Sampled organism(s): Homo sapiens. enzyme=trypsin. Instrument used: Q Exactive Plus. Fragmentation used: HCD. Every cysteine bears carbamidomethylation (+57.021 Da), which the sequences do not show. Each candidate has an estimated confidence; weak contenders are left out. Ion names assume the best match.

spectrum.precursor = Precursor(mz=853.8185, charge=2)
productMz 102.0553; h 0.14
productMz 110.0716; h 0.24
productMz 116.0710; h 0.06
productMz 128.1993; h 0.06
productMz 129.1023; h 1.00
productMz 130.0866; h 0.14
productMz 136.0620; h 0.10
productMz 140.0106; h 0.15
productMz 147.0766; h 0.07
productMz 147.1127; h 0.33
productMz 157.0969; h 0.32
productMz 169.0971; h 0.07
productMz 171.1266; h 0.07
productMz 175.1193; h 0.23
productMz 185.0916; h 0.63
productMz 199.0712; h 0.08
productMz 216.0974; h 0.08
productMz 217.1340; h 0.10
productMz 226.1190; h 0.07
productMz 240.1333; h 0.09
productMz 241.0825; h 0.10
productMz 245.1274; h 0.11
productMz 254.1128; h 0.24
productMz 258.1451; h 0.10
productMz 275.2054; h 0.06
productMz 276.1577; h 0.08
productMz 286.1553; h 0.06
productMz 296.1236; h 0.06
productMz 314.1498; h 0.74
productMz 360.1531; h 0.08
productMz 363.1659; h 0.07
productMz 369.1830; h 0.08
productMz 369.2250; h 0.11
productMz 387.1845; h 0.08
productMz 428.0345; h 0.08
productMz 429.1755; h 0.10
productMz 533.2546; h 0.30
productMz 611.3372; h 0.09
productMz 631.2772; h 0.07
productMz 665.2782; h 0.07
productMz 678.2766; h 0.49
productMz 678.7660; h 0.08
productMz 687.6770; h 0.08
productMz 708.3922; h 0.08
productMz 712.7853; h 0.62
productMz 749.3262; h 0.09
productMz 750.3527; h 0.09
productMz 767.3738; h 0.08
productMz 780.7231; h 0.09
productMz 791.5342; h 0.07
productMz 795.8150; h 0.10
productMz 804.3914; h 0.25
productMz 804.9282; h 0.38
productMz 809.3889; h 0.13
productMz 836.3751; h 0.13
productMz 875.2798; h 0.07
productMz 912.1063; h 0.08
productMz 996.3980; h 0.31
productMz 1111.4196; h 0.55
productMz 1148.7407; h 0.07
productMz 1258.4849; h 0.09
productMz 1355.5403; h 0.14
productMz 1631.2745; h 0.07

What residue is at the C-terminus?
K, lysine.

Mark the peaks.
147.11 y1 +K; 276.16 y2 +E; 533.25 y4 +QE; 749.33 y6 +TD; 836.38 y7 +S; 996.40 y8 +C; 1111.42 y9 +D; 1258.48 y10 +F; 1355.54 y11 +P; 678.28 y11^2+; 185.09 b2 +SP; 129.10 y1-H2O; 130.09 y1-NH3; 258.15 y2-H2O; 387.18 y3-H2O; 712.79 y12-H3PO4^2+; 254.11 b3-H3PO4; 157.10 a2; 217.13 PF-CO internal; 245.13 PF internal; 360.15 PFD internal; 102.06 immonium E

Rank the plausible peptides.
SPS[Phospho]PFDCSTDQEEK (confidence 0.99)

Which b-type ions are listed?
b2.

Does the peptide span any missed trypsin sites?
No, none.

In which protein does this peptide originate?
Chromodomain-helicase-DNA-binding protein 6 (CHD6, Q8TD26), residues 34 to 47.

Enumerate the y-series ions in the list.
y1, y2, y4, y6, y7, y8, y9, y10 and y11.